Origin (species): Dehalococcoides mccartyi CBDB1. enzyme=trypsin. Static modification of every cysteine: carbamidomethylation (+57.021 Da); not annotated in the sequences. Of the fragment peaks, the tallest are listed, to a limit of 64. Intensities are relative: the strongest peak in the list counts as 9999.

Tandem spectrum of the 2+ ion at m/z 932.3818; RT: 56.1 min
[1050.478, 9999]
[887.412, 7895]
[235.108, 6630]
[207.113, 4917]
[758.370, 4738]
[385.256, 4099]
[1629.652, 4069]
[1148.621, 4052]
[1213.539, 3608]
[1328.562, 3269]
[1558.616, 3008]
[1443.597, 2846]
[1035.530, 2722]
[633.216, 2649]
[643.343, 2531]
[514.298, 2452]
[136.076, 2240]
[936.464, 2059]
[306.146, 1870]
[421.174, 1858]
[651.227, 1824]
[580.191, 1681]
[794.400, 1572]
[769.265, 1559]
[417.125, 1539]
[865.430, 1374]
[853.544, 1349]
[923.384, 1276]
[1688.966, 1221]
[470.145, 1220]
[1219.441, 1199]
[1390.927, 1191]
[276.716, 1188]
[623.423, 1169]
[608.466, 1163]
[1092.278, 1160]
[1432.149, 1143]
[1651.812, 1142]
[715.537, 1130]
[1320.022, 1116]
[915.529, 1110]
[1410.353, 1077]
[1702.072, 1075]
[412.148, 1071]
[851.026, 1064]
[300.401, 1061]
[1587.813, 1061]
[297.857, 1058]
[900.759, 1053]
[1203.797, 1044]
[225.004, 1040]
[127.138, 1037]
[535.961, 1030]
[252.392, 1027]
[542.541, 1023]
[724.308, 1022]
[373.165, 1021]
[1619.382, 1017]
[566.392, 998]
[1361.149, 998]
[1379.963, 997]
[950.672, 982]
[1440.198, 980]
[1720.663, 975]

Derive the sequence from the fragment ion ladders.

From precursor m/z 932.3818 and charge 2+, the neutral mass comes to 1862.749 Da.

The y-ion series, read from the C-terminus, with a start of 19.018 (water plus a proton):
y 385.256: +366.238 = a stretch that the mass alone does not identify
y 514.298: +129.042 = E
y 643.343: +129.045 = E
y 758.370: +115.027 = D
y 887.412: +129.042 = E
y 1050.478: +163.066 = Y
y 1213.539: +163.061 = Y
y 1328.562: +115.023 = D
y 1443.597: +115.035 = D
y 1558.616: +115.019 = D
y 1629.652: +71.036 = A
Spacing between the final y ion and MH+: 234.10 = tentatively A + Y, or F + S, or H + P, order unknown

With a proton (1.007) as the starting point, the b ladder from the N-terminus reads:
b2 235.108: +234.101 = tentatively A + Y, or F + S, or H + P, order unknown
b3 306.146: +71.038 = A
b4 421.174: +115.028 = D
b6 651.227: +230.053 = possibly D + D

Together the steps give (234.101 Da)ADDDYYEDEE(366.238 Da), with each open stretch written as its mass.

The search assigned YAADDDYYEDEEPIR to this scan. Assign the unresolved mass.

Gap 234.101 -> YA (234.100)
Gap 366.238 -> PIR (366.238)
Peptide mass: 1862.748 Da (calculated).

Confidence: very strong, 99%
Peak annotations: 1050.478 is y8; 887.412 is y7; 235.108 is b2; 207.113 is a2; 758.370 is y6; 385.256 is y3; 1629.652 is y13; 1213.539 is y9; 1328.562 is y10; 1558.616 is y12; 1443.597 is y11; 633.216 is b6-H2O; 643.343 is y5; 514.298 is y4; 136.076 is Imm-Y; 306.146 is b3; 421.174 is b4; 651.227 is b6; 417.125 is int. ADDD; 923.384 is parent-H2O^2+